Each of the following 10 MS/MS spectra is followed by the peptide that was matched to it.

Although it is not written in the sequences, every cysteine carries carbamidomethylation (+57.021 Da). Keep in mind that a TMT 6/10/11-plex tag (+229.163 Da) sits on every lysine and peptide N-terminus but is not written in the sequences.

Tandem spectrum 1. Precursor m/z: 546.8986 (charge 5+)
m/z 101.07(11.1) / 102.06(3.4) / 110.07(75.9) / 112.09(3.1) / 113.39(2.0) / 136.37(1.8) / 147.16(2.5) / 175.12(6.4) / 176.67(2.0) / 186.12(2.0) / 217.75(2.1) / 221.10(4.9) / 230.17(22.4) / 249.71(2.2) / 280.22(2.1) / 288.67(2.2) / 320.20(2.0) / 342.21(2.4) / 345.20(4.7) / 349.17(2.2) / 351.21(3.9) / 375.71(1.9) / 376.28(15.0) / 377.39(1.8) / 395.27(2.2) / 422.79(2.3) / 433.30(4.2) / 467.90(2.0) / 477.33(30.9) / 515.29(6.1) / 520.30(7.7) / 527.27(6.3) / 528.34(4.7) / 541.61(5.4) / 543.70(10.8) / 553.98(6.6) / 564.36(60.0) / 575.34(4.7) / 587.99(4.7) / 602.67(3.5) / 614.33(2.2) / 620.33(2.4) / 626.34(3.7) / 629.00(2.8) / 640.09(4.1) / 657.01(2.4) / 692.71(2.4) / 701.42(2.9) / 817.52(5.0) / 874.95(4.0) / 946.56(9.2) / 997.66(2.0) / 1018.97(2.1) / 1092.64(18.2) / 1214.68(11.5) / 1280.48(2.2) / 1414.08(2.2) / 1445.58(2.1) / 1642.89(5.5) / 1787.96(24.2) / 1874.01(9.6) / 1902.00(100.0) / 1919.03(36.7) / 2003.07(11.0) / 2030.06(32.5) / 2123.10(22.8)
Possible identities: {"KTEEERPQETTNQHSTK": 0.99}
Backbone bonds with an ion: 8 of 16
Fragment matches:
  101.07 imm. Q
  102.06 imm. E
  110.07 imm. H
  112.09 imm. R-NH3
  230.17 cleaved tag
  342.21 y4-H2O 2+
  351.21 y4 2+
  376.28 y1
  477.33 y2
  564.36 y3
  701.42 y4
  817.52 b3
  946.56 b4
  1214.68 b6-NH3
  1787.96 b11
  1874.01 a12
  1902.00 b12
  2030.06 b13

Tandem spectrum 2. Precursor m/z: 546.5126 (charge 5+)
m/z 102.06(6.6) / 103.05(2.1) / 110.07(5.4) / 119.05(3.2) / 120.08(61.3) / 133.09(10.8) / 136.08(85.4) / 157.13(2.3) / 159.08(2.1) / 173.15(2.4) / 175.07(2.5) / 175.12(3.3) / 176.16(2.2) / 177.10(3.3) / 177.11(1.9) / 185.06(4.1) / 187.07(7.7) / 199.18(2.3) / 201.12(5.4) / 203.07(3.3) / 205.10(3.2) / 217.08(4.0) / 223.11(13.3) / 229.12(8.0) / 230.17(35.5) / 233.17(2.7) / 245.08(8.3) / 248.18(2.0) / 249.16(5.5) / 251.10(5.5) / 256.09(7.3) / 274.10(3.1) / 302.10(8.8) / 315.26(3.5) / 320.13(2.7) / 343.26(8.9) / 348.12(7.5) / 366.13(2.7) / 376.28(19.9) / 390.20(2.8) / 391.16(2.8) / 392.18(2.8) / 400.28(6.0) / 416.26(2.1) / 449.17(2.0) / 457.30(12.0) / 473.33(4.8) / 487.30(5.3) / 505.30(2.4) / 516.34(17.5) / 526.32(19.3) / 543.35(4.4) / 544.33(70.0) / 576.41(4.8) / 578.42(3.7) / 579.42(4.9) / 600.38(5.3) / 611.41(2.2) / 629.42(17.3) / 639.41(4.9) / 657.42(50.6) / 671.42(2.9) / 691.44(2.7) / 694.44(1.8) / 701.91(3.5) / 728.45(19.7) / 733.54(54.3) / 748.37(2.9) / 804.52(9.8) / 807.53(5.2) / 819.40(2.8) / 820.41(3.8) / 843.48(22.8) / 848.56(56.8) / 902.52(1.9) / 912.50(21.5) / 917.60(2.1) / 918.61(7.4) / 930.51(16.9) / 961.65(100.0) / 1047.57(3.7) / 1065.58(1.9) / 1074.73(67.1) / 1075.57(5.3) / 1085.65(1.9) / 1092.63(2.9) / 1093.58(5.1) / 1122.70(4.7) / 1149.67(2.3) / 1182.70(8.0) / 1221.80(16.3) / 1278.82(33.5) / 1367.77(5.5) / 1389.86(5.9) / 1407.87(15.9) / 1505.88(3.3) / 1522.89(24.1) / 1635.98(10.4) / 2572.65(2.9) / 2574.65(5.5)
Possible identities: {"LGGSLADSYLDEGFLLDKK": 0.99}
Backbone bonds with an ion: 18 of 18
Fragment matches:
  102.06 imm. E
  120.08 imm. F
  136.08 imm. Y
  159.08 int(AD-CO)
  175.07 int(DS-CO)
  177.10 int(GF-CO)
  185.06 int(DS-H2O)
  187.07 int(AD)
  201.12 int(SL)
  203.07 int(DS)
  205.10 int(GF)
  217.08 int(DE-CO)
  223.11 int(SY-CO)
  229.12 int(LD)
  230.17 cleaved tag
  245.08 int(DE)
  251.10 int(SY)
  256.09 int(ADS-H2O)
  274.10 int(ADS)
  302.10 int(DEG)
  315.26 a1
  343.26 b1
  348.12 int(DSY-H2O)
  366.13 int(DSY)
  376.28 y1
  392.18 int(YLD)
  400.28 b2
  449.17 int(DEGF)
  457.30 b3
  516.34 a4
  526.32 b4-H2O
  544.33 b4
  611.41 y6 2+
  629.42 a5
  639.41 b5-H2O
  657.42 b5
  728.45 b6
  733.54 y2
  843.48 b7
  848.56 y3
  902.52 a8
  912.50 b8-H2O
  930.51 b8
  961.65 y4
  1065.58 a9
  1074.73 y5
  1075.57 b9-H2O
  1093.58 b9
  1221.80 y6
  1278.82 y7
  1389.86 y8-H2O
  1407.87 y8
  1505.88 y9-NH3
  1522.89 y9
  1635.98 y10

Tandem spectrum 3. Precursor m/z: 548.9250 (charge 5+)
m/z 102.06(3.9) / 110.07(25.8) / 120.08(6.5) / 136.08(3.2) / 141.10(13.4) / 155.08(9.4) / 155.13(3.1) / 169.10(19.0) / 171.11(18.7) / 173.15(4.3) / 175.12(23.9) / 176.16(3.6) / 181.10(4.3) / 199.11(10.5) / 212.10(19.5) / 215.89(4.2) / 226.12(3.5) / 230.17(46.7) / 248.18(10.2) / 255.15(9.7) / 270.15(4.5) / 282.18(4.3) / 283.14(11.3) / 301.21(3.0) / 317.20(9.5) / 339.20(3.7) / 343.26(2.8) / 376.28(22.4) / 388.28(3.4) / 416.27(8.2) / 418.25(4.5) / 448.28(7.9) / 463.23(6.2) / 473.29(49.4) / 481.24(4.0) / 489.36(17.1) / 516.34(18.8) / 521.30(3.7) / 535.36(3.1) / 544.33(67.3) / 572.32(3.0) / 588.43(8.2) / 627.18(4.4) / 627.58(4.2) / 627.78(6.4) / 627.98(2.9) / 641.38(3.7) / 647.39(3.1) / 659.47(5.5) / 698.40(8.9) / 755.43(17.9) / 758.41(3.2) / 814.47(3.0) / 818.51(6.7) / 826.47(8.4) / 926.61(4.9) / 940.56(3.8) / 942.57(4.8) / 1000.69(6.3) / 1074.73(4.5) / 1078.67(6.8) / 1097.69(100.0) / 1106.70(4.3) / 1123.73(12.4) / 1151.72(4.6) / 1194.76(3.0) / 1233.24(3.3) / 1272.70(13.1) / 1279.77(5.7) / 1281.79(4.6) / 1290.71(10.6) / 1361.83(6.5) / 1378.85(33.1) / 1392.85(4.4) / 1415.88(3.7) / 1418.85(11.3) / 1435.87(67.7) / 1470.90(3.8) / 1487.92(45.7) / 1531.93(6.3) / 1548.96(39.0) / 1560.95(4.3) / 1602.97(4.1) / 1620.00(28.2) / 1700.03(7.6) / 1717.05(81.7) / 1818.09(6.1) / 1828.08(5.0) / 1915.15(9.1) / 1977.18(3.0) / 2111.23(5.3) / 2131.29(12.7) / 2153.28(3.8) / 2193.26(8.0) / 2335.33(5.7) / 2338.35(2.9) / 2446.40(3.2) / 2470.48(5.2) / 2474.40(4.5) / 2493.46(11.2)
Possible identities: {"SVGAPGGAPTPALGPSAPQKPLRR": 0.99}
Backbone bonds with an ion: 18 of 23
Fragment matches:
  141.10 int(AP-CO)
  155.08 int(PG)
  169.10 int(AP)
  171.11 int(LG)
  175.12 y1
  181.10 int(PT-H2O)
  199.11 int(PT)
  212.10 int(PGG)
  226.12 int(PQ)
  230.17 cleaved tag
  270.15 int(APT)
  282.18 int(PAL)
  283.14 int(GAPG)
  317.20 b1
  339.20 int(PALG)
  388.28 a2
  416.27 b2
  473.29 b3
  481.24 int(PSAPQ)
  516.34 a4
  544.33 b4
  641.38 b5
  698.40 b6
  755.43 b7
  826.47 b8
  1106.70 y7-NH3
  1123.73 y7
  1194.76 y8
  1281.79 y9
  1361.83 y10-NH3
  1378.85 y10
  1418.85 y11-NH3
  1435.87 y11
  1531.93 y12-NH3
  1548.96 y12
  1602.97 y13-NH3
  1620.00 y13
  1700.03 y14-NH3
  1717.05 y14
  1818.09 y15
  1915.15 y16

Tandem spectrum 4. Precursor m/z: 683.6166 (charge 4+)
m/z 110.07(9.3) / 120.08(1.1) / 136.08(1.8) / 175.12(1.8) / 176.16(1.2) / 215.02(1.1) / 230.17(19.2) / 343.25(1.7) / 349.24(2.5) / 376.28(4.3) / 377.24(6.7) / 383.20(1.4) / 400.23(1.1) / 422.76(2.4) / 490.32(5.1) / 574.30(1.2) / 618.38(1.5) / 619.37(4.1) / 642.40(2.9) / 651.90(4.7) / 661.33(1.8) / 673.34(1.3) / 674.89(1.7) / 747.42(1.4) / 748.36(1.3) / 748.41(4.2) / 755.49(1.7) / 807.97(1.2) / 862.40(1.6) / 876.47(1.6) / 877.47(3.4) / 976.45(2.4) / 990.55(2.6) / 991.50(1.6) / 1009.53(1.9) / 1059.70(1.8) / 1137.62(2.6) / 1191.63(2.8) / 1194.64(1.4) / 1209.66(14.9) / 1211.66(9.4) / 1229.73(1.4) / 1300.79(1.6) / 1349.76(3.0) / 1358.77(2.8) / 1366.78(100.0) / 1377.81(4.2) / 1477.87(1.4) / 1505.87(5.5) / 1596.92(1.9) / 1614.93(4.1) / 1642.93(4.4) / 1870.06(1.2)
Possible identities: {"LLGELHTLRDQHLNNSSSSPQR": 0.99}
Backbone bonds with an ion: 13 of 21
Fragment matches:
  110.07 imm. H
  175.12 y1
  230.17 cleaved tag
  343.25 b1
  383.20 y3-NH3
  400.23 y3
  574.30 y5
  642.40 b4
  661.33 y6
  748.36 y7
  755.49 b5
  862.40 y8
  976.45 y9
  1377.81 b10
  1477.87 a11
  1505.87 b11
  1614.93 a12
  1642.93 b12
  1870.06 b14

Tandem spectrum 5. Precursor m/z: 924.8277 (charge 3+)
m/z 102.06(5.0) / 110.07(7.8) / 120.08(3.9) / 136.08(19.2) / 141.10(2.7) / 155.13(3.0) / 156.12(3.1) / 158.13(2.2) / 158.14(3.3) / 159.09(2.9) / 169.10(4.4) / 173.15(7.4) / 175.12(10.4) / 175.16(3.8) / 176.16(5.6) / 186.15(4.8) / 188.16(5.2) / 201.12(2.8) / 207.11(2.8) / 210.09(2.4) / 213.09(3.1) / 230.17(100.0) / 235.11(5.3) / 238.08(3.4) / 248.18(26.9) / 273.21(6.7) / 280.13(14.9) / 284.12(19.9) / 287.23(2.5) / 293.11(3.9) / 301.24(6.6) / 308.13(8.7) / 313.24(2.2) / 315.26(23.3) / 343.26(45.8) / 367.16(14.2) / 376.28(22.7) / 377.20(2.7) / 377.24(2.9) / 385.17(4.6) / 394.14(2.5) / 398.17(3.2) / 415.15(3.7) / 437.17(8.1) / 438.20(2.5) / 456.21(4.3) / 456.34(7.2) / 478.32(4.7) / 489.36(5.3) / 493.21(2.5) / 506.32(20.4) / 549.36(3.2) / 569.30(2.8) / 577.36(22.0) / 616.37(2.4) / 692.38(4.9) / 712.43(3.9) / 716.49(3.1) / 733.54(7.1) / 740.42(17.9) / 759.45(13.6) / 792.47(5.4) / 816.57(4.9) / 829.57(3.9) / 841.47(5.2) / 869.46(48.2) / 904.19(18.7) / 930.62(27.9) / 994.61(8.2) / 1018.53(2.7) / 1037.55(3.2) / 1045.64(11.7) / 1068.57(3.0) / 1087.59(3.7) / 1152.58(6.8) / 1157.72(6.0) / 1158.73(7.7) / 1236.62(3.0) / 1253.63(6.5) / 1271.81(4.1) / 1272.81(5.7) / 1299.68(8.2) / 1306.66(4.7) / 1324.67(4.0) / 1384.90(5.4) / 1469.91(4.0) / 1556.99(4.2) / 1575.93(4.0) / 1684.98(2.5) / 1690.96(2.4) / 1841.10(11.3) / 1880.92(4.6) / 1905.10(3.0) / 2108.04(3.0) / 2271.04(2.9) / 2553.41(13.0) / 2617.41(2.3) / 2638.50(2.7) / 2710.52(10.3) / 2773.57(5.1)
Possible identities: {"LICGFM(ox)DDCKNDINILK": 0.90}
Backbone bonds with an ion: 9 of 16
Fragment matches:
  120.08 imm. F
  230.17 cleaved tag
  315.26 a1
  343.26 b1
  376.28 y1
  456.34 b2
  489.36 y2
  616.37 b3
  716.49 y4
  829.57 y5
  1018.53 b7-CH4SO
  1575.93 y9
  1690.96 y10

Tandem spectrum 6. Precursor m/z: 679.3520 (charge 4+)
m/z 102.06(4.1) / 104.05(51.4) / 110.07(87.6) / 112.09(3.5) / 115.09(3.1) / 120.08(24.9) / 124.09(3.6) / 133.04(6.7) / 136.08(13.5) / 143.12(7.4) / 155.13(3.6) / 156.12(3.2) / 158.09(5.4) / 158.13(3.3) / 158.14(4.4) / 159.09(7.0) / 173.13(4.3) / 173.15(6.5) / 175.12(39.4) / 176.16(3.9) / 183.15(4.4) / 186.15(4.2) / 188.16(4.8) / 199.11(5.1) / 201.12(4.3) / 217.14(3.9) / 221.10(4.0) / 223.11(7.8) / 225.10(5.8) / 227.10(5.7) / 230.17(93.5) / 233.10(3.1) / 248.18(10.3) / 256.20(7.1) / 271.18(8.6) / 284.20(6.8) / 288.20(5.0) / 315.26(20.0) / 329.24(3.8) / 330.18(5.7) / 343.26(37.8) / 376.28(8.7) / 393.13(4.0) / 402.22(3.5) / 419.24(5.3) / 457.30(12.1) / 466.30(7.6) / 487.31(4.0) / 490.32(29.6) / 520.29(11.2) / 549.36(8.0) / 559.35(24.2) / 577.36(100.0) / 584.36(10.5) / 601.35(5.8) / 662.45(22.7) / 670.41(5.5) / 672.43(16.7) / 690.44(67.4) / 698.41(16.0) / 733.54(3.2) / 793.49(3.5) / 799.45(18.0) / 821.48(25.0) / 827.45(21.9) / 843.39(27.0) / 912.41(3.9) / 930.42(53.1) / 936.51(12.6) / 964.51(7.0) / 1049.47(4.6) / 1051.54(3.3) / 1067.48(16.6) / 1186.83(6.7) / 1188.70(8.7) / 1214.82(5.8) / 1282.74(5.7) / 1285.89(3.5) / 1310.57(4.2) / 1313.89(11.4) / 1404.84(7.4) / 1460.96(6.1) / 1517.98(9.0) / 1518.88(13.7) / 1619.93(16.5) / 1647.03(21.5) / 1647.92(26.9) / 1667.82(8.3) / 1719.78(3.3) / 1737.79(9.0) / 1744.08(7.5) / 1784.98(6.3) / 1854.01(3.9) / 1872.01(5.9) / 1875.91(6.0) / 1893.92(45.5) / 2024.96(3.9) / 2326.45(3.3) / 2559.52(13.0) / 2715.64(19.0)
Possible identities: {"IFSLMPEKNEHSYCTMIR": 0.99}
Backbone bonds with an ion: 15 of 17
Fragment matches:
  102.06 imm. E
  104.05 imm. M
  110.07 imm. H
  112.09 imm. R-NH3
  120.08 imm. F
  133.04 imm. C(cam)
  136.08 imm. Y
  158.09 y1-NH3
  173.13 int(SL-CO)
  175.12 y1
  199.11 int(PE-CO)
  201.12 int(SL)
  225.10 int(HS)
  227.10 int(PE)
  230.17 cleaved tag
  233.10 int(TM)
  271.18 y2-NH3
  288.20 y2
  315.26 a1
  343.26 b1
  393.13 int(CTM)
  402.22 y3-NH3
  419.24 y3
  487.31 int(EK)
  490.32 b2
  520.29 y4
  549.36 a3
  559.35 b3-H2O
  577.36 b3
  584.36 int(PEK)
  601.35 int(EKN)
  662.45 a4
  672.43 b4-H2O
  690.44 b4
  698.41 int(PEKN)
  793.49 a5
  821.48 b5
  827.45 int(PEKNE)
  843.39 y6
  912.41 y7-H2O
  930.42 y7
  936.51 b12 2+
  964.51 int(PEKNEH)
  1049.47 y8-H2O
  1067.48 y8
  1310.57 y10
  1404.84 b8
  1518.88 b9
  1619.93 a10
  1647.92 b10
  1667.82 y11
  1784.98 b11
  1854.01 b12-H2O
  1872.01 b12
  1875.91 y13-H2O
  1893.92 y13
  2024.96 y14

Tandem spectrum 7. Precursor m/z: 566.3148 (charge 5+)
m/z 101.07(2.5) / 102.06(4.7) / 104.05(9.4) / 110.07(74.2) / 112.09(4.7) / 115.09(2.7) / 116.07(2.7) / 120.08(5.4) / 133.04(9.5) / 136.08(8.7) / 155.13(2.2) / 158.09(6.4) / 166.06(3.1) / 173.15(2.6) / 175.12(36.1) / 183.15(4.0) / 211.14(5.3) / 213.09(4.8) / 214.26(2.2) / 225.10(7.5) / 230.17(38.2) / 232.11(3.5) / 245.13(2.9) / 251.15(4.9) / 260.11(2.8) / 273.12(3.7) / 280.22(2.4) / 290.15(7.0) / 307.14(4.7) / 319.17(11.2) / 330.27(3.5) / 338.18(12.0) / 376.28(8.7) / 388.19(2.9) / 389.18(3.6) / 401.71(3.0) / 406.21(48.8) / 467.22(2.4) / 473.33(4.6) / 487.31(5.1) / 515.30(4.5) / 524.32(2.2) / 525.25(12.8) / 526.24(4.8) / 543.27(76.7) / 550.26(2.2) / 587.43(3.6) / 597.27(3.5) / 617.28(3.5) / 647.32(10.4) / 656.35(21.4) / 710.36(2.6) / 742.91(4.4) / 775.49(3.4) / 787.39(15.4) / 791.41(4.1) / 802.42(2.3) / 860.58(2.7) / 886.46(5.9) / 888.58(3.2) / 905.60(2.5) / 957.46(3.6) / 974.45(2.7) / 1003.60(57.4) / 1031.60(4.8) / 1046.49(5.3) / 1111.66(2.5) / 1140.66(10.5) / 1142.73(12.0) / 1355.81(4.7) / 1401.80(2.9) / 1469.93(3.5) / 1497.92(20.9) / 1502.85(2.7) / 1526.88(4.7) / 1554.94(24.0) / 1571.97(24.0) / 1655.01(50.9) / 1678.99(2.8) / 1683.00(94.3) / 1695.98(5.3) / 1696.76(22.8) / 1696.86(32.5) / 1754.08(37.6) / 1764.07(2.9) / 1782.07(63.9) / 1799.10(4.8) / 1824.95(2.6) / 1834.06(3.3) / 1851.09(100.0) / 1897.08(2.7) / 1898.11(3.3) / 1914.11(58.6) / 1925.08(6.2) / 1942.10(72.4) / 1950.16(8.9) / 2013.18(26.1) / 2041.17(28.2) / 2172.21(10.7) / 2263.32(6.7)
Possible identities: {"KMGIDHKGQVCVMIHSGSR": 0.99}
Backbone bonds with an ion: 16 of 18
Fragment matches:
  101.07 imm. Q
  104.05 imm. M
  110.07 imm. H
  112.09 imm. R-NH3
  133.04 imm. C(cam)
  158.09 y1-NH3
  175.12 y1
  225.10 int(HS)
  230.17 cleaved tag
  232.11 int(VC-CO)
  245.13 y2-NH3
  251.15 int(IH)
  260.11 int(VC)
  319.17 y3
  338.18 int(IHS)
  388.19 y4-H2O
  389.18 y4-NH3
  406.21 y4
  525.25 y5-H2O
  526.24 y5-NH3
  543.27 y5
  587.43 b1
  656.35 y6
  775.49 b3
  787.39 y7
  860.58 a4
  886.46 y8
  888.58 b4
  1003.60 b5
  1046.49 y9
  1140.66 b6
  1469.93 a7
  1497.92 b7
  1554.94 b8
  1655.01 a9
  1683.00 b9
  1754.08 a10
  1764.07 b10-H2O
  1782.07 b10
  1824.95 y14
  1914.11 a11
  1925.08 b11-NH3
  1942.10 b11
  2013.18 a12
  2041.17 b12
  2172.21 b13

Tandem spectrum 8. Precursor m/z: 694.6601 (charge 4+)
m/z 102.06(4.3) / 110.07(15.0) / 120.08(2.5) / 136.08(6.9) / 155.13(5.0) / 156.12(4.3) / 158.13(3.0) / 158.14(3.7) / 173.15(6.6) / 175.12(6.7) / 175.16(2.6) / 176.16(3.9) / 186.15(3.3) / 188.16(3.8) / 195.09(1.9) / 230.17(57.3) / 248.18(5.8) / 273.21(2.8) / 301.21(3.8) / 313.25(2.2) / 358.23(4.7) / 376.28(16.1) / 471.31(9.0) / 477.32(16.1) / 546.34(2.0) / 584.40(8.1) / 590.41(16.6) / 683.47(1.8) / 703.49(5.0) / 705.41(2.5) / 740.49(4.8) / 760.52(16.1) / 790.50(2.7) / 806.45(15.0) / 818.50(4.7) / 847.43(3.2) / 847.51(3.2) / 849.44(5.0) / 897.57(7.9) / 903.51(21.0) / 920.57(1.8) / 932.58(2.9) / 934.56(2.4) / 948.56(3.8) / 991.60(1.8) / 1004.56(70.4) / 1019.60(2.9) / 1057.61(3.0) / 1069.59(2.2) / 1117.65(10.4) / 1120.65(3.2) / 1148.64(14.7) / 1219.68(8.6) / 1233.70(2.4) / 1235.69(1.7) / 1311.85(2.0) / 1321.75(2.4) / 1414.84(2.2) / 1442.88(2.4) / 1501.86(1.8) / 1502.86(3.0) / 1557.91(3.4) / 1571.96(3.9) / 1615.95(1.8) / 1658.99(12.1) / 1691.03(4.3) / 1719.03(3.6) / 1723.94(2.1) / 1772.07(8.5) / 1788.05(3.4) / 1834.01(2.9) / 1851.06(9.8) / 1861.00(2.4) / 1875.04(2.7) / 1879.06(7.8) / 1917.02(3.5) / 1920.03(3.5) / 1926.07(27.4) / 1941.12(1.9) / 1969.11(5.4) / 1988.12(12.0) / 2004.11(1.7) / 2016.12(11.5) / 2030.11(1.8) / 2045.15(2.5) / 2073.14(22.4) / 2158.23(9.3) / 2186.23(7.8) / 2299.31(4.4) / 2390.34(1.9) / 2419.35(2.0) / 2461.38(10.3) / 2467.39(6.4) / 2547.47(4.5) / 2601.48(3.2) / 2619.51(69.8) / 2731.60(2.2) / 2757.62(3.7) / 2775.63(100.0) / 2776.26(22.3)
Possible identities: {"ACKADIPKFCHGILTK": 0.99}
Backbone bonds with an ion: 12 of 15
Fragment matches:
  110.07 imm. H
  120.08 imm. F
  230.17 cleaved tag
  273.21 a1
  301.21 b1
  376.28 y1
  477.32 y2
  590.41 y3
  703.49 y4
  760.52 y5
  790.50 a3
  818.50 b3
  897.57 y6
  1004.56 b5
  1057.61 y7
  1117.65 b6
  1571.96 b8
  1658.99 y10
  1691.03 a9
  1719.03 b9
  1772.07 y11
  1851.06 a10
  1879.06 b10
  1941.12 y13-NH3
  1988.12 a11
  2016.12 b11
  2045.15 a12
  2073.14 b12
  2158.23 a13
  2186.23 b13
  2299.31 b14
  2775.63 prec

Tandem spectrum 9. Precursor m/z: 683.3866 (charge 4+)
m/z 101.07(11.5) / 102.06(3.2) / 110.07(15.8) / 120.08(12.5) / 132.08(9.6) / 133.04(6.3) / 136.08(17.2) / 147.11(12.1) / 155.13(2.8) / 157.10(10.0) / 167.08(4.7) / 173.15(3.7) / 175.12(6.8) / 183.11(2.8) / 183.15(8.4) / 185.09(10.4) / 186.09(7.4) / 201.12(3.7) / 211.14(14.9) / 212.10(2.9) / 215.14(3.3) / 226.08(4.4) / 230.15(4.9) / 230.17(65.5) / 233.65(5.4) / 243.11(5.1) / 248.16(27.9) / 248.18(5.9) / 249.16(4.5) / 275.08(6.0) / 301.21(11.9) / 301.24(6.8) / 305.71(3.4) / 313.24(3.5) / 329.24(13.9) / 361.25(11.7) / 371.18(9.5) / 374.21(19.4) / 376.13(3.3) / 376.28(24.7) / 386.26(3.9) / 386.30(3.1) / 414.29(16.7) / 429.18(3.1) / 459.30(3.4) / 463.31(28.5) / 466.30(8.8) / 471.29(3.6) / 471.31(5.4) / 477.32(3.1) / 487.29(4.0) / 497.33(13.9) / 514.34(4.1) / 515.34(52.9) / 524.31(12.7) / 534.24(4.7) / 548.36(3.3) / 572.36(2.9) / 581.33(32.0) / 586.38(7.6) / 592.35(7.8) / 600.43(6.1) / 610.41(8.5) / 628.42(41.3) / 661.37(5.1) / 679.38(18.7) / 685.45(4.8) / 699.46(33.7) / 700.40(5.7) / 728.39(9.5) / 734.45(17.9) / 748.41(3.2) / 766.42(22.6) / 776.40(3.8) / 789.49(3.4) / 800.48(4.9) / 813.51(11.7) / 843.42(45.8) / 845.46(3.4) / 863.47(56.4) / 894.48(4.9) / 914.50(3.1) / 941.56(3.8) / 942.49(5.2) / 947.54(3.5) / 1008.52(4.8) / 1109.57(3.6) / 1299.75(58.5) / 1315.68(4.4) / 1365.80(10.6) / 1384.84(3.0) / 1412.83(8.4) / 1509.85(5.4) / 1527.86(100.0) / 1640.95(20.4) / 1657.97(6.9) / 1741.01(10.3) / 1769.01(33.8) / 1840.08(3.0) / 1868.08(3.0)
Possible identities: {"VHDFDVKIDLQVPSSESK": 0.99}
Backbone bonds with an ion: 17 of 17
Fragment matches:
  101.07 imm. Q
  102.06 imm. E
  110.07 imm. H
  120.08 imm. F
  157.10 int(PS-CO)
  167.08 int(PS-H2O)
  185.09 int(PS)
  230.17 cleaved tag
  233.65 b2 2+
  301.24 a1
  329.24 b1
  376.28 y1
  463.31 y2
  466.30 b2
  572.36 int(DVK)
  581.33 b3
  586.38 int(KID)
  592.35 y3
  661.37 y4-H2O
  679.38 y4
  685.45 int(DVKI)
  699.46 int(KIDL)
  700.40 a4
  728.39 b4
  748.41 y5-H2O
  766.42 y5
  843.42 b5
  845.46 y6-H2O
  863.47 y6
  914.50 a6
  942.49 b6
  1299.75 b7
  1384.84 a8
  1412.83 b8
  1509.85 b9-H2O
  1527.86 b9
  1640.95 b10
  1741.01 a11
  1769.01 b11
  1840.08 a12
  1868.08 b12

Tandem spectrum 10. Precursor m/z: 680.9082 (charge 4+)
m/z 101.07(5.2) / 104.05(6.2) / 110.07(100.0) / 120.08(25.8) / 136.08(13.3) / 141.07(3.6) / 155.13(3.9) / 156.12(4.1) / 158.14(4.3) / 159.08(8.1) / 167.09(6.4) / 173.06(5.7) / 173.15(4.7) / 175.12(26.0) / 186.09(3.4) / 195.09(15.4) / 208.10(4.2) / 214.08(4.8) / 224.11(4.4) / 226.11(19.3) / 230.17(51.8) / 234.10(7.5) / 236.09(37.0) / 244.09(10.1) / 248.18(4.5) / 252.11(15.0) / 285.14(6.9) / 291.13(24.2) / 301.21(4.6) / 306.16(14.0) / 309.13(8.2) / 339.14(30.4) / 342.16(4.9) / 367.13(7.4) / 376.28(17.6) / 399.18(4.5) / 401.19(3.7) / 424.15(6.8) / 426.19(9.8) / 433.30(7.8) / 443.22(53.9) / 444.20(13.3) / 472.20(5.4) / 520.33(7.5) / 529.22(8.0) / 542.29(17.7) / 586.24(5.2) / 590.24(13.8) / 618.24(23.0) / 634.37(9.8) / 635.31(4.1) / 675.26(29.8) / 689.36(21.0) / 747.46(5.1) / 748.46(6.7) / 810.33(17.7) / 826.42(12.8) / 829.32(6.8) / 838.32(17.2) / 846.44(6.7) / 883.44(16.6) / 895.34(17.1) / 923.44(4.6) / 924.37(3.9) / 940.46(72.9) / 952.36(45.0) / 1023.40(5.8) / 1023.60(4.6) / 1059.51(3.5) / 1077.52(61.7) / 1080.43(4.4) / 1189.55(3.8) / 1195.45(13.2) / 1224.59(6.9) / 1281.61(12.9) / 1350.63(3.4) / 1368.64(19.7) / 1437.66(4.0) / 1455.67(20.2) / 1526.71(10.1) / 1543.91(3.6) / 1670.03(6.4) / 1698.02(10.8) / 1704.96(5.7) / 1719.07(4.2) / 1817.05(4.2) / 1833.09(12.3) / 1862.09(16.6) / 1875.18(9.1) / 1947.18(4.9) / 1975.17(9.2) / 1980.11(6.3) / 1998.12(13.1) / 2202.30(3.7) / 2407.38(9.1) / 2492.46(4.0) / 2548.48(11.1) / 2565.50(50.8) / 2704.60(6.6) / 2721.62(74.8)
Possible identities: {"ATLSEDKKHYILNGSK": 0.90}
Backbone bonds with an ion: 7 of 15
Fragment matches:
  110.07 imm. H
  136.08 imm. Y
  230.17 cleaved tag
  301.21 b1
  376.28 y1
  520.33 y3
  634.37 y4
  747.46 y5
  846.44 b6
  1023.60 y7
  1670.03 a9
  1698.02 b9
  1875.18 y10

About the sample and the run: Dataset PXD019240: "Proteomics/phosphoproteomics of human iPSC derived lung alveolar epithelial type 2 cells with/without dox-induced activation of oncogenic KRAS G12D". Sample organism: Homo sapiens. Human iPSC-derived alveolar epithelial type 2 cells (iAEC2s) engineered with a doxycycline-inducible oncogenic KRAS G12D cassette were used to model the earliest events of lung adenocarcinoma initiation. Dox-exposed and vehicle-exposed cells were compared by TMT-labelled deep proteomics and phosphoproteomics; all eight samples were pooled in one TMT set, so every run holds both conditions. Proteolytic enzyme: trypsin. Mass spectrometer: Q Exactive HF-X. Note that fragments of known charge are reported as if singly charged.